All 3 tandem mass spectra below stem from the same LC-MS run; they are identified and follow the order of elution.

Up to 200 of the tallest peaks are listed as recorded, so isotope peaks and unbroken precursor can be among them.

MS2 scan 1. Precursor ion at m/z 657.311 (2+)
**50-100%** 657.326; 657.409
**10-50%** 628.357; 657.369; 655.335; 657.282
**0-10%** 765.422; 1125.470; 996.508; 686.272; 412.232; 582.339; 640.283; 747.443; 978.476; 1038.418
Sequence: STEC(cam)AHPGVVEK
Assignment confidence: 0.90
Close rivals: nothing close
Formula: C54H88N16O20S; Taxon: Mus musculus
Annotation: y6 628.36 | y7 765.42 | y9-H2O 978.48 | y9 996.51

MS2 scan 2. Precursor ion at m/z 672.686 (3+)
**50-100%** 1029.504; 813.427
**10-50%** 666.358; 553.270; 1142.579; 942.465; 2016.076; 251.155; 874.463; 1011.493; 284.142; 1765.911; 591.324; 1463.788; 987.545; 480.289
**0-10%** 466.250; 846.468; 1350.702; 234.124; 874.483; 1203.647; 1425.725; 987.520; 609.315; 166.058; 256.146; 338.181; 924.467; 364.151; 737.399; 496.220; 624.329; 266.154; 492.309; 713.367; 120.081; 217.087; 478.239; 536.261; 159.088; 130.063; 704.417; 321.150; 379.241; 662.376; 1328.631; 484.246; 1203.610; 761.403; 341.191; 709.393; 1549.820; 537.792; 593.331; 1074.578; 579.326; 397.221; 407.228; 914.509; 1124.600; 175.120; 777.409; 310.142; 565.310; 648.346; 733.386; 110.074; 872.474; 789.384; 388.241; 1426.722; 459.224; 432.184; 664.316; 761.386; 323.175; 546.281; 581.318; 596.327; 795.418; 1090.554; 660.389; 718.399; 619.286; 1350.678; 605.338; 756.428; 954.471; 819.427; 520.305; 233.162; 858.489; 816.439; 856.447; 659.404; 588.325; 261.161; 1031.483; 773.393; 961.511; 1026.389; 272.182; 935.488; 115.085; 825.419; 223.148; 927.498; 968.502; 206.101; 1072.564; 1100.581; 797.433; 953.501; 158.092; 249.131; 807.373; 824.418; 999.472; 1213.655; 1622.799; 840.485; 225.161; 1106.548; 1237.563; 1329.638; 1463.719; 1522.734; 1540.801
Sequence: IHKPDPWLSEFLSQYR
Assignment confidence: 0.99
Close rivals: nothing close
Formula: C95H138N24O25; Taxon: Mus musculus
Annotation: H immonium 110.07 | F immonium 120.08 | y1-NH3 158.09 | y1 175.12 | b2 251.16 | internal-PW-CO 256.15 | internal-FL 261.16 | internal-PW 284.14 | internal-PDP 310.14 | y2-NH3 321.15 | y2 338.18 | internal-SEF 364.15 | b3 379.24 | y3 466.25 | internal-PDPW 496.22 | b9++ 537.79 | y4 553.27 | b5 591.32 | y5-H2O 648.35 | y5 666.36 | y11++ 713.37 | y6-H2O 795.42 | y6 813.43 | a7 846.47 | b7-H2O 856.45 | b7 874.46 | y7-H2O 924.47 | y7 942.47 | b8 987.55 | y8-H2O 1011.49 | y8 1029.50 | b9 1074.58 | y9-H2O 1124.60 | y9 1142.58 | b10 1203.61 | b11 1350.68 | y11 1425.73 | y11 isotope 1426.72 | b12 1463.79 | y12-H2O 1522.73 | y14 1765.91

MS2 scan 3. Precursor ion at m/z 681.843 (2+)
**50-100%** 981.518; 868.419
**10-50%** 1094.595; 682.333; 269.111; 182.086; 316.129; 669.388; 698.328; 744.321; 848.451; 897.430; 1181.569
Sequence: GLTGATETHLIYS
Assignment confidence: 0.90
Close rivals: nothing close
Formula: C60H95N15O21; Taxon: Mus musculus
Annotation: y2 269.11 | b9 868.42 | b10 981.52 | b11 1094.60

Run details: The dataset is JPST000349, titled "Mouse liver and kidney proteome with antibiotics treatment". The sample comes from Mus musculus. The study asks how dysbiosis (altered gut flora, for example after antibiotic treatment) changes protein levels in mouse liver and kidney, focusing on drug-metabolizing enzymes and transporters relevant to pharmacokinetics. enzyme=trypsin. MS used: TripleTOF 5600.